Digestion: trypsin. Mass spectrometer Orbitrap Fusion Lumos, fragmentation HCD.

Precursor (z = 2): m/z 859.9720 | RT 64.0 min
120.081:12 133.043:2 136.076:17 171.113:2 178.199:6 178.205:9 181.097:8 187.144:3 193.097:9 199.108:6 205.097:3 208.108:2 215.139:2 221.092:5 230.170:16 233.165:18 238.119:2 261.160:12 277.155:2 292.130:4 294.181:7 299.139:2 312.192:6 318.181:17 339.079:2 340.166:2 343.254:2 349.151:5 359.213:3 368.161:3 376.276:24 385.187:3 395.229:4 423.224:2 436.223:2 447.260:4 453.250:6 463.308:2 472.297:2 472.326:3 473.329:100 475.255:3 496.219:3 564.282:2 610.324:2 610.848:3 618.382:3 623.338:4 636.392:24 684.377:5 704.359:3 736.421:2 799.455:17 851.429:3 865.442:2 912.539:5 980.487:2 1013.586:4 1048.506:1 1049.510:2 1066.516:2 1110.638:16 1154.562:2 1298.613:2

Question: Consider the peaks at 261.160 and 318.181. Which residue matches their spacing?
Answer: They sit 57.021 apart, and that matches glycine (G) (residue mass 57.021).

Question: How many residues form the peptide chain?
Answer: A total of 12 residues.

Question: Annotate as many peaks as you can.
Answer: y1 +K(tmt) = 376.276, y2 +P = 473.329, y3 +Y = 636.392, y4 +Y = 799.455, y5 +I = 912.539, y6 +T = 1013.586, y7 +P = 1110.638, b2 +LF = 261.160, b3 +G = 318.181, y3-H2O = 618.382, y8-H2O++ = 610.848, b9-NH3 = 1066.516, a2 = 233.165, int(PT-CO) = 171.113, int(PT-H2O) = 181.097, int(TI-CO) = 187.144, int(GY-CO) = 193.097, int(PT) = 199.108, int(FG) = 205.097, int(TI) = 215.139, int(GY) = 221.092, int(IY) = 277.155, int(YQ) = 292.130, int(PTI-H2O) = 294.181, int(PTI) = 312.192, int(GYQ) = 349.151, int(FGY) = 368.161, int(PTIY) = 475.255, int(FGYQ) = 496.219, F immonium = 120.081, Y immonium = 136.076, whole tag = 230.170

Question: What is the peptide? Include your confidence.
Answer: LFGYQPTIYYPK(tmt), probability 0.99